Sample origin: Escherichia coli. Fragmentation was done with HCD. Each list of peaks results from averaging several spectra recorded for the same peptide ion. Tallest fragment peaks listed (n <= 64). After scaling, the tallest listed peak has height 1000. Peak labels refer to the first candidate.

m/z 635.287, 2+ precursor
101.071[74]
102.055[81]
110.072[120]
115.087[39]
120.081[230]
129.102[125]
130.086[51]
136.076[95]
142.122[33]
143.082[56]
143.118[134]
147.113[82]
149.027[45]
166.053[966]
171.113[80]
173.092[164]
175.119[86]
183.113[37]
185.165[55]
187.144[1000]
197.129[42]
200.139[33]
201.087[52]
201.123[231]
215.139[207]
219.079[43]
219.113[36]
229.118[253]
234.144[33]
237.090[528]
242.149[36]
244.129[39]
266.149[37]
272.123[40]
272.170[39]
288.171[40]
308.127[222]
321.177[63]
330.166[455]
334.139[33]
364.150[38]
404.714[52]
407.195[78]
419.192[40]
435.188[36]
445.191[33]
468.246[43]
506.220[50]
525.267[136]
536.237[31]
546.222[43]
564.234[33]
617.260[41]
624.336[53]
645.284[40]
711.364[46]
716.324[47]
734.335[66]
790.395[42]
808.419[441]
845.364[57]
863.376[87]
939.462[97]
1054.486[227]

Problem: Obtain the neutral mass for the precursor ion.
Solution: Evaluating 2 × (m/z − 1.00728) gives 1268.559 Da.

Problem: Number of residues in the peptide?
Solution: The peptide is 12 residues long.

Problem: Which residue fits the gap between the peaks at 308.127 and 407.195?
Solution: A residue mass of 99.068, that of valine (V), matches the observed gap of 99.068.

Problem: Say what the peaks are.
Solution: 166.053 [y1 +M(ox)], 237.090 [y2 +A], 308.127 [y3 +A], 407.195 [y4 +V], 536.237 [y5 +E], 229.118 [b2 +VE], 330.166 [b3 +T], 445.191 [b4 +D], 734.335 [b7 +FAA], 863.376 [b8 +E], 173.092 [y2-CH4SO], 219.079 [y2-H2O], 244.129 [y3-CH4SO], 645.284 [b6-H2O], 716.324 [b7-H2O], 845.364 [b8-H2O], 201.123 [a2], 115.087 [AA-CO internal], 143.082 [AA internal], 143.118 [VA-CO internal], 171.113 [VA internal], 201.087 [AE internal], 219.113 [FA internal], 242.149 [VAA internal], 272.123 [AAE internal], 334.139 [DFA internal], 364.150 [TDF internal], 419.192 [FAAE internal], 435.188 [TDFA internal], 102.055 [immonium E], 120.081 [immonium F]

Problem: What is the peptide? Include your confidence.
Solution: VETDFAAEVAAM(ox) (99%)

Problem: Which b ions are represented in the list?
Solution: b2, b3, b4, b7 and b8.

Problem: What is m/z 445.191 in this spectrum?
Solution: At m/z 445.191: b4, corresponding to the first 4 residues (VETD), charge 1+.